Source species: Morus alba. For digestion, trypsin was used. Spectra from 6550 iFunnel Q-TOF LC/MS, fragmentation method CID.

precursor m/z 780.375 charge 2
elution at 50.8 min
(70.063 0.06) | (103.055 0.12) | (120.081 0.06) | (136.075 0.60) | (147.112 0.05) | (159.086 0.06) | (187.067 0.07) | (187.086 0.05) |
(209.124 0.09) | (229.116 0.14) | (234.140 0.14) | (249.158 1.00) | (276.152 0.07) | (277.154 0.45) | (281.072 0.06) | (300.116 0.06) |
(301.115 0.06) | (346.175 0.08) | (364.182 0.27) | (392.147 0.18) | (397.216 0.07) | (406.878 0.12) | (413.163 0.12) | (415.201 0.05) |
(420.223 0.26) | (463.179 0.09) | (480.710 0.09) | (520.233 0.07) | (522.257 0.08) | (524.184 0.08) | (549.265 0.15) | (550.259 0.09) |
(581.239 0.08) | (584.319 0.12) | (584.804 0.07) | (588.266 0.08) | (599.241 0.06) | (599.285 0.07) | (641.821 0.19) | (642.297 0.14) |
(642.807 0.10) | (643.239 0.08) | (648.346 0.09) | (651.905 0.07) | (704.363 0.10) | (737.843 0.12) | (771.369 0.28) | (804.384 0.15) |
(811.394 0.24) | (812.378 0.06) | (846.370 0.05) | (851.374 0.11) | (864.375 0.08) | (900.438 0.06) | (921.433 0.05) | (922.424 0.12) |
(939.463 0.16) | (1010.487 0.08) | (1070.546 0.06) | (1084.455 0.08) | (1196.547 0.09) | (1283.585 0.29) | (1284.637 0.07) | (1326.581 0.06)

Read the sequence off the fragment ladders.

The precursor ion at m/z 780.375 carries charge 2+, so its neutral mass is 1558.735 Da.

The y ions, taken from the C-terminus, build up from water plus a proton (19.018):
y1 147.112: +128.094 = K
y2 234.140: +87.028 = S
y3 420.223: +186.083 = W
y4 549.265: +129.042 = E
y5 648.346: +99.081 = V
y6 811.394: +163.048 = Y
y7 939.463: +128.069 = Q
y8 1010.487: +71.024 = A
y? 1196.547: +186.060 = a gap that could be W, or A + D, or E + G
y? 1283.585: +87.038 = S
Whole peptide (MH+) minus the last y ion: 276.16 = a gap that could be L/I + Y

From a start of one proton (1.007), the b ions read from the N-terminal end:
b2 277.154: +276.147 = a gap that could be L/I + Y
b3 364.182: +87.028 = S
b? 550.259: +186.077 = a gap that could be W, or A + D, or E + G

Together the steps give {276.147}S{186.077}AQYVEWSK, with each open stretch written as its mass.

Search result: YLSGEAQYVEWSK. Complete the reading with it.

276.147: YL, 276.147 by calculation
186.077: GE, 186.064 by calculation
Peptide mass: 1558.730 Da (calculated).

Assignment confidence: 99%
Assignments: y1+ 147.112; y2+ 234.140; y3+ 420.223; y4+ 549.265; y5+ 648.346; y6+ 811.394; y7+ 939.463; y8+ 1010.487; y10+ 1196.547; y11+ 1283.585; y11++ 642.297; b2+ 277.154; b3+ 364.182; b5+ 550.259; b11+ 1326.581; y7-H2O+ 921.433; y7-NH3+ 922.424; b3-H2O+ 346.175; a2+ 249.158; a5+ 522.257; prec-H2O++ 771.369; int VE 229.116; Y immonium 136.075